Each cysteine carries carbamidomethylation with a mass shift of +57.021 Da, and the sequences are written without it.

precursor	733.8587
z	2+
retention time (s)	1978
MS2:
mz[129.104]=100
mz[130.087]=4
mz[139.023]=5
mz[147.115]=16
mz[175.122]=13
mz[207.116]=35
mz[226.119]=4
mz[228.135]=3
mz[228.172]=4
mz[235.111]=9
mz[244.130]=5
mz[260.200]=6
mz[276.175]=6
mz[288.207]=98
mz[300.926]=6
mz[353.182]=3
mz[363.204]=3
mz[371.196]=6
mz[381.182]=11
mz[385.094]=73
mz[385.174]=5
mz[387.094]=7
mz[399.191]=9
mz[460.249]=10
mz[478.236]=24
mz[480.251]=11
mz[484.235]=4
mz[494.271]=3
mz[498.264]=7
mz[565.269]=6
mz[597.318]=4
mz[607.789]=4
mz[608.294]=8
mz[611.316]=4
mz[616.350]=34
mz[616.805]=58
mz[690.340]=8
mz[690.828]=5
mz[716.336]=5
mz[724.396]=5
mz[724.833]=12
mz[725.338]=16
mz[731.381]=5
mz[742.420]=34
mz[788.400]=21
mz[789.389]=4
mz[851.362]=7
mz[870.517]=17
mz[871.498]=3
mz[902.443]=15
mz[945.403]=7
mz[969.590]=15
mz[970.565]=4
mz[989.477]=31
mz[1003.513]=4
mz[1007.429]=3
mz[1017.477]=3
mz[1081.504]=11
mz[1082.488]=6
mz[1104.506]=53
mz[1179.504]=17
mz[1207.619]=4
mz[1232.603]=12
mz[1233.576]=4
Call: SFKDSNGDGVGDLR - 0.99
Modified residues: none | Chemical formula: C60H95N19O24 | Calculated mass: 1465.6797 Da | Matched intensity: 51% | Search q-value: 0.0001 | Neutral mass: 1465.703 Da | Residues whose order the peaks leave open: G9-D12
Peaks accounted for: 175.122 -> y1, 207.116 -> a2, 235.111 -> b2, 244.130 -> int. KD, 276.175 -> int. FK, 288.207 -> y2, 363.204 -> b3, 478.236 -> b4, 565.269 -> b5, 608.294 -> y12-NH3 2+, 616.350 -> y6, 616.805 -> y12 2+, 690.340 -> y13 2+, 725.338 -> parent-NH3 2+, 731.381 -> y7, 788.400 -> y8, 851.362 -> b8, 902.443 -> y9, 989.477 -> y10, 1104.506 -> y11, 1179.504 -> b12, 1232.603 -> y12

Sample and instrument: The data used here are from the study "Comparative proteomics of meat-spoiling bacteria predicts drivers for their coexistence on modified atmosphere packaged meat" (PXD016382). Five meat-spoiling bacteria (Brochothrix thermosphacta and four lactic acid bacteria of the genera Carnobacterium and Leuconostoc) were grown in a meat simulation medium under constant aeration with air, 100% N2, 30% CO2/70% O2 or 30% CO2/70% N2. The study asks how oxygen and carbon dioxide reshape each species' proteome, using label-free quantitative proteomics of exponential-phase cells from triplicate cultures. The protease here was trypsin. Fragment spectra were generated by HCD and measured on Q Exactive HF-X.